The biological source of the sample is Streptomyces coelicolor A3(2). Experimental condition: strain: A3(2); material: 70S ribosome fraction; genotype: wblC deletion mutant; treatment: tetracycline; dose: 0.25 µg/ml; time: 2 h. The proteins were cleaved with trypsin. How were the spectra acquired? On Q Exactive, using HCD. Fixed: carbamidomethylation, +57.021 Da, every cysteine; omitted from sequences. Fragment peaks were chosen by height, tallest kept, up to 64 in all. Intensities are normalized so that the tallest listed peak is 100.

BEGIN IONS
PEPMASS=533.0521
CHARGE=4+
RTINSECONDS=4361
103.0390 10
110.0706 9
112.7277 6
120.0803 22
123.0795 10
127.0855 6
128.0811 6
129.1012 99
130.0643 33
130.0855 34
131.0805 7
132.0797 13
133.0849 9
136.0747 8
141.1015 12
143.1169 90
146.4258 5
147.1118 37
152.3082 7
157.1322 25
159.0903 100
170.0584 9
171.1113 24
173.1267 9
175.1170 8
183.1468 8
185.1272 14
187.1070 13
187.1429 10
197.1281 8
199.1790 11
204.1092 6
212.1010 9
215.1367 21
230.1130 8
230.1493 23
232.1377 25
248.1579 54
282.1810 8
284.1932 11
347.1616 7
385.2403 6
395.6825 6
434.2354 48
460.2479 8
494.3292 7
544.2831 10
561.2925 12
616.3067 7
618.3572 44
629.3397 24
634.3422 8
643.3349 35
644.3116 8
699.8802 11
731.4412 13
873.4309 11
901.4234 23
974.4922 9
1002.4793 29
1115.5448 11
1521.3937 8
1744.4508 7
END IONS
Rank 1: GLITKEERTQELIAIWTK
Probability correct: 0.99
Modifications: none
Explained intensity: 61%
Bond coverage: 9 of 17
Taxon: Streptomyces coelicolor
Precursor neutral mass: 2128.179 Da
Order not shown by the fragments: G1-L2, K5-E11, A14-I15
Peak assignments:
* 129.1012 = y1-H2O
* 130.0855 = y1-NH3
* 143.1169 = a2
* 147.1118 = y1
* 157.1322 = int IA-CO
* 159.0903 = Imm-W
* 171.1113 = b2
* 185.1272 = int IA
* 187.1429 = int IT-CO
* 197.1281 = int IT-H2O
* 212.1010 = int TQ-H2O
* 215.1367 = int IT
* 230.1130 = int TQ
* 230.1493 = y2-H2O
* 248.1579 = y2
* 284.1932 = b3
* 385.2403 = b4
* 434.2354 = y3
* 618.3572 = y5
* 643.3349 = b11++
* 699.8802 = b12++
* 731.4412 = y6